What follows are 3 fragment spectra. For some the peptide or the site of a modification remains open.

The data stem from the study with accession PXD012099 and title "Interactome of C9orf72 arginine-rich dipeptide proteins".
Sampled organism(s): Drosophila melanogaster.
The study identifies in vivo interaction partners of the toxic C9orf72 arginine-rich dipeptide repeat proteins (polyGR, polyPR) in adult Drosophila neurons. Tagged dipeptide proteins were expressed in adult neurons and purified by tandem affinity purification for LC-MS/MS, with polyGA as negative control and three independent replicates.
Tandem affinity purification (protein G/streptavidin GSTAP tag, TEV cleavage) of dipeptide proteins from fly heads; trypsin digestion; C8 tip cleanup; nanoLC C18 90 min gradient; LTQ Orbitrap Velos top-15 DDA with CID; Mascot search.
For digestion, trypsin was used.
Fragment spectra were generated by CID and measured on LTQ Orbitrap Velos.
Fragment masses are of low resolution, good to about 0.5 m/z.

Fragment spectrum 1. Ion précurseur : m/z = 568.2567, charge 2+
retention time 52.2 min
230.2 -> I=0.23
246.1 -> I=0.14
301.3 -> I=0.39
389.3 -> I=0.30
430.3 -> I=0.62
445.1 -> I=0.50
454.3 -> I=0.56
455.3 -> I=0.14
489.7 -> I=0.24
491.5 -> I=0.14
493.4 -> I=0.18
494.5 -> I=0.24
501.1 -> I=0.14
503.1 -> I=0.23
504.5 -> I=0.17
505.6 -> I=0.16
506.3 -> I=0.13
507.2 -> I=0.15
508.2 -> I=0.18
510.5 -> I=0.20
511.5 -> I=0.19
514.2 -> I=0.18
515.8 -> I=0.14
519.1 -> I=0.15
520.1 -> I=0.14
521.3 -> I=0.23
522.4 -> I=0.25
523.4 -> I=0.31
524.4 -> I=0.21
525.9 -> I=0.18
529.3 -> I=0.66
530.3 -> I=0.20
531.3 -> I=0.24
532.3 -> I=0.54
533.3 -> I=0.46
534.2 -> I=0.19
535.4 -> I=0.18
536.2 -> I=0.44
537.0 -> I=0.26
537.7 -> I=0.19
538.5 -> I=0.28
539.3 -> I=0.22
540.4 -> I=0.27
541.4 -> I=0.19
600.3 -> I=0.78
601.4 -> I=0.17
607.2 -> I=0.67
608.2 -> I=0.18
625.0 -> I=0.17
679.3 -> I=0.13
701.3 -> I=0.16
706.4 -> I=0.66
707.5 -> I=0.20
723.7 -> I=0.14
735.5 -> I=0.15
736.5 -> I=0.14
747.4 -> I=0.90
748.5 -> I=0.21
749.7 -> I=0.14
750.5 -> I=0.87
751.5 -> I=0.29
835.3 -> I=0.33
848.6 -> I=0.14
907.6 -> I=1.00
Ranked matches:
- (+27.99)-EAC(+57.02)FAVEGPK (confidence 90%)
Modifications: formylation on the N-terminus and carbamidomethylation on C3
Calculated monoisotopic mass: 1134.5016 Da
Neutral mass: 1134.499 Da
Assignments:
230.2 -> I=0.23 ?
246.1 -> I=0.14 ?
301.3 -> I=0.39 y3
389.3 -> I=0.30 b3
430.3 -> I=0.62 y4
445.1 -> I=0.50 ?
454.3 -> I=0.56 y8 2+
455.3 -> I=0.14 ?
489.7 -> I=0.24 ?
491.5 -> I=0.14 ?
493.4 -> I=0.18 ?
494.5 -> I=0.24 ?
501.1 -> I=0.14 ?
503.1 -> I=0.23 ?
504.5 -> I=0.17 ?
505.6 -> I=0.16 ?
506.3 -> I=0.13 ?
507.2 -> I=0.15 ?
508.2 -> I=0.18 a4
510.5 -> I=0.20 ?
511.5 -> I=0.19 ?
514.2 -> I=0.18 ?
515.8 -> I=0.14 ?
519.1 -> I=0.15 ?
520.1 -> I=0.14 ?
521.3 -> I=0.23 ?
522.4 -> I=0.25 ?
523.4 -> I=0.31 ?
524.4 -> I=0.21 ?
525.9 -> I=0.18 ?
529.3 -> I=0.66 y5
530.3 -> I=0.20 y5 iso1
531.3 -> I=0.24 ?
532.3 -> I=0.54 ?
533.3 -> I=0.46 ?
534.2 -> I=0.19 ?
535.4 -> I=0.18 ?
536.2 -> I=0.44 b4
537.0 -> I=0.26 ?
537.7 -> I=0.19 ?
538.5 -> I=0.28 ?
539.3 -> I=0.22 ?
540.4 -> I=0.27 ?
541.4 -> I=0.19 ?
600.3 -> I=0.78 y6
601.4 -> I=0.17 y6 iso1
607.2 -> I=0.67 b5
608.2 -> I=0.18 b5 iso1
625.0 -> I=0.17 ?
679.3 -> I=0.13 ?
701.3 -> I=0.16 ?
706.4 -> I=0.66 b6
707.5 -> I=0.20 b6 iso1
723.7 -> I=0.14 ?
735.5 -> I=0.15 ?
736.5 -> I=0.14 ?
747.4 -> I=0.90 y7
748.5 -> I=0.21 y7 iso1
749.7 -> I=0.14 ?
750.5 -> I=0.87 ?
751.5 -> I=0.29 ?
835.3 -> I=0.33 b7
848.6 -> I=0.14 ?
907.6 -> I=1.00 y8

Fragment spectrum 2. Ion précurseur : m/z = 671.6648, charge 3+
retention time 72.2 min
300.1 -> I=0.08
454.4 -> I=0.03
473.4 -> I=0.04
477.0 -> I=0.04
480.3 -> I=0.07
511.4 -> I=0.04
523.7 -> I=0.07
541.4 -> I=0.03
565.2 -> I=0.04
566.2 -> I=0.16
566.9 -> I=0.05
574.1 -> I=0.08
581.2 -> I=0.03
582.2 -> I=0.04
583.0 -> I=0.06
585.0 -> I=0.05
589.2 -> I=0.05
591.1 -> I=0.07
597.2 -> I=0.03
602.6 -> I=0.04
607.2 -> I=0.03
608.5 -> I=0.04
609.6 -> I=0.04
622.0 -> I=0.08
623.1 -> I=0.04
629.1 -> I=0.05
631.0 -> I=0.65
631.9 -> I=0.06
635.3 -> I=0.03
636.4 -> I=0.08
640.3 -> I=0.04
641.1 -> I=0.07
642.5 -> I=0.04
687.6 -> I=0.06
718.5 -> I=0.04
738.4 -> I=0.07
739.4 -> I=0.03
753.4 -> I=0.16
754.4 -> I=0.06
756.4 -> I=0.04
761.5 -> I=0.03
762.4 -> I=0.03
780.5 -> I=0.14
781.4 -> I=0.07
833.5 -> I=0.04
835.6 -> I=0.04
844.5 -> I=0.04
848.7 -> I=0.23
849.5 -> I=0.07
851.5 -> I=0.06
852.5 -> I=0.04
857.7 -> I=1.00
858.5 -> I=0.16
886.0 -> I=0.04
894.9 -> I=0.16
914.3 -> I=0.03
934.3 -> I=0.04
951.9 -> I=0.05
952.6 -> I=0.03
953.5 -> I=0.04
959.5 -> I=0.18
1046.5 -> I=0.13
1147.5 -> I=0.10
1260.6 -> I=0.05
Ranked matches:
- DAIPENLPPLTAD(+57.02)FAEDK (confidence 65%)
- DAIPENLPPLTADFAE(+57.02)DK (confidence 10%)
- DAIPENLPPLTADFAED(+57.02)K (confidence 10%)
Neutral mass: 2011.973 Da
Assignments, assuming the first:
300.1 -> I=0.08 b3
454.4 -> I=0.03 ?
473.4 -> I=0.04 ?
477.0 -> I=0.04 ?
480.3 -> I=0.07 ?
511.4 -> I=0.04 ?
523.7 -> I=0.07 ?
541.4 -> I=0.03 ?
565.2 -> I=0.04 ?
566.2 -> I=0.16 ?
566.9 -> I=0.05 ?
574.1 -> I=0.08 ?
581.2 -> I=0.03 ?
582.2 -> I=0.04 ?
583.0 -> I=0.06 ?
585.0 -> I=0.05 ?
589.2 -> I=0.05 ?
591.1 -> I=0.07 ?
597.2 -> I=0.03 ?
602.6 -> I=0.04 ?
607.2 -> I=0.03 ?
608.5 -> I=0.04 ?
609.6 -> I=0.04 ?
622.0 -> I=0.08 ?
623.1 -> I=0.04 ?
629.1 -> I=0.05 ?
631.0 -> I=0.65 y11 2+
631.9 -> I=0.06 ?
635.3 -> I=0.03 ?
636.4 -> I=0.08 ?
640.3 -> I=0.04 b6
641.1 -> I=0.07 ?
642.5 -> I=0.04 ?
687.6 -> I=0.06 y12 2+
718.5 -> I=0.04 ?
738.4 -> I=0.07 ?
739.4 -> I=0.03 ?
753.4 -> I=0.16 b7
754.4 -> I=0.06 b7 iso1
756.4 -> I=0.04 ?
761.5 -> I=0.03 ?
762.4 -> I=0.03 ?
780.5 -> I=0.14 ?
781.4 -> I=0.07 ?
833.5 -> I=0.04 b8-NH3
835.6 -> I=0.04 ?
844.5 -> I=0.04 ?
848.7 -> I=0.23 y15-H2O 2+
849.5 -> I=0.07 ?
851.5 -> I=0.06 ?
852.5 -> I=0.04 ?
857.7 -> I=1.00 y15 2+
858.5 -> I=0.16 ?
886.0 -> I=0.04 ?
894.9 -> I=0.16 ?
914.3 -> I=0.03 ?
934.3 -> I=0.04 ?
951.9 -> I=0.05 ?
952.6 -> I=0.03 ?
953.5 -> I=0.04 y8
959.5 -> I=0.18 ?
1046.5 -> I=0.13 ?
1147.5 -> I=0.10 ?
1260.6 -> I=0.05 y11

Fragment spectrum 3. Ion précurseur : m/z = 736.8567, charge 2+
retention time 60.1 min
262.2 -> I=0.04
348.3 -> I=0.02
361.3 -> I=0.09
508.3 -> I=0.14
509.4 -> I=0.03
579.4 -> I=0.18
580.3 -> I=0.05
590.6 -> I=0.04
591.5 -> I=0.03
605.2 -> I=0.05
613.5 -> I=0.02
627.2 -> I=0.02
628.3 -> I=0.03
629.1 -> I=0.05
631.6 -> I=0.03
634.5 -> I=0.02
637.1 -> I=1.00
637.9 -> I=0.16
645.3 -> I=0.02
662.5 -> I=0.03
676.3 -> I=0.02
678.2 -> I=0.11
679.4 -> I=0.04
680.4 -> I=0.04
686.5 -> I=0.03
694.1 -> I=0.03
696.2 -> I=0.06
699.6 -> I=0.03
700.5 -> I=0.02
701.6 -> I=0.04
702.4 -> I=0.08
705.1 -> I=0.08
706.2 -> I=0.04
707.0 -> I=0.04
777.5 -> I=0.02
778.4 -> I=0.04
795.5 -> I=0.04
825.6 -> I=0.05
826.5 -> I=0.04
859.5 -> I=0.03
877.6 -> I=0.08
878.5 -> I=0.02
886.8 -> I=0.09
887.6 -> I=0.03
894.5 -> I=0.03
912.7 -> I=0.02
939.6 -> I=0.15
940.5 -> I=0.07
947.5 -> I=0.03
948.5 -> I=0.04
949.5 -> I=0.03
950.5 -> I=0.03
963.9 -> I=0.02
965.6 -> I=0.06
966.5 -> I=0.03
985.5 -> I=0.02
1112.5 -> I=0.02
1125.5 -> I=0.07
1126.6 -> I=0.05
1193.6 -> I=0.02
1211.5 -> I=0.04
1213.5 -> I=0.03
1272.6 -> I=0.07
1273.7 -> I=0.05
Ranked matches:
- TVM(+15.99)E(+57.02)NFVAFVDK (confidence 90%)
Modifications: oxidation on M3 and carbamidomethylation on E4
Calculated monoisotopic mass: 1471.7017 Da
Neutral mass: 1471.699 Da
Assignments:
262.2 -> I=0.04 y2
348.3 -> I=0.02 b3
361.3 -> I=0.09 y3
508.3 -> I=0.14 y4
509.4 -> I=0.03 y4 iso1
579.4 -> I=0.18 y5
580.3 -> I=0.05 y5 iso1
590.6 -> I=0.04 ?
591.5 -> I=0.03 ?
605.2 -> I=0.05 ?
613.5 -> I=0.02 ?
627.2 -> I=0.02 ?
628.3 -> I=0.03 ?
629.1 -> I=0.05 ?
631.6 -> I=0.03 ?
634.5 -> I=0.02 ?
637.1 -> I=1.00 y10 2+
637.9 -> I=0.16 ?
645.3 -> I=0.02 ?
662.5 -> I=0.03 ?
676.3 -> I=0.02 ?
678.2 -> I=0.11 ?
679.4 -> I=0.04 ?
680.4 -> I=0.04 ?
686.5 -> I=0.03 ?
694.1 -> I=0.03 ?
696.2 -> I=0.06 ?
699.6 -> I=0.03 ?
700.5 -> I=0.02 ?
701.6 -> I=0.04 ?
702.4 -> I=0.08 ?
705.1 -> I=0.08 ?
706.2 -> I=0.04 ?
707.0 -> I=0.04 ?
777.5 -> I=0.02 b6-H2O
778.4 -> I=0.04 b6-NH3
795.5 -> I=0.04 b6
825.6 -> I=0.05 y7
826.5 -> I=0.04 ?
859.5 -> I=0.03 ?
877.6 -> I=0.08 ?
878.5 -> I=0.02 ?
886.8 -> I=0.09 ?
887.6 -> I=0.03 ?
894.5 -> I=0.03 b7
912.7 -> I=0.02 ?
939.6 -> I=0.15 y8
940.5 -> I=0.07 y8 iso1
947.5 -> I=0.03 b8-H2O
948.5 -> I=0.04 b8-NH3
949.5 -> I=0.03 b8-NH3 iso1
950.5 -> I=0.03 ?
963.9 -> I=0.02 ?
965.6 -> I=0.06 b8
966.5 -> I=0.03 b8 iso1
985.5 -> I=0.02 ?
1112.5 -> I=0.02 b9
1125.5 -> I=0.07 y9
1126.6 -> I=0.05 y9 iso1
1193.6 -> I=0.02 b10-H2O
1211.5 -> I=0.04 ?
1213.5 -> I=0.03 ?
1272.6 -> I=0.07 y10
1273.7 -> I=0.05 y10 iso1